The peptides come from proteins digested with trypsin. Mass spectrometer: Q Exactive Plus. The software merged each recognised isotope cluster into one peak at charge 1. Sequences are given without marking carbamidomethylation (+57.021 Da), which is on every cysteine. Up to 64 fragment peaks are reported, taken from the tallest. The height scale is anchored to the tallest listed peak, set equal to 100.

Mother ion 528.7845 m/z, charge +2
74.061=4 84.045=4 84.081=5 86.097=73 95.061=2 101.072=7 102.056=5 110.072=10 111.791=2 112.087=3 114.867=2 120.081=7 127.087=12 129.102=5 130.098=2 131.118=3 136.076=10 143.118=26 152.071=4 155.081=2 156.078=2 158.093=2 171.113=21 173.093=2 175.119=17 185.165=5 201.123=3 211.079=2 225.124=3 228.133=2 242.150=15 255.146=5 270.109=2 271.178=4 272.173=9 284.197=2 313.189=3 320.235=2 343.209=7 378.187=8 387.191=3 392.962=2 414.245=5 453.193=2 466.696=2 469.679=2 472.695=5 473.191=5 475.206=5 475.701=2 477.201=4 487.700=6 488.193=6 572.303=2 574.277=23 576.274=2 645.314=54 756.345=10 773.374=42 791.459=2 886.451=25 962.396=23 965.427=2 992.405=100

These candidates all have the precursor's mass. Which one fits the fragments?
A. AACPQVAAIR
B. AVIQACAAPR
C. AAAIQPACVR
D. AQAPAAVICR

Option B, AVIQACAAPR.

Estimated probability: 99%
Annotated peaks: 84.045 -> immonium Q-NH3 | 86.097 -> immonium L/I | 101.072 -> immonium Q | 112.087 -> immonium R-NH3 | 143.118 -> a2 | 158.093 -> y1-NH3 | 171.113 -> b2 | 175.119 -> y1 | 242.150 -> internal IQ | 255.146 -> y2-NH3 | 272.173 -> y2 | 284.197 -> b3 | 313.189 -> internal IQA | 343.209 -> y3 | 387.191 -> y7++ | 414.245 -> y4 | 574.277 -> y5 | 645.314 -> y6 | 756.345 -> y7-NH3 | 773.374 -> y7 | 886.451 -> y8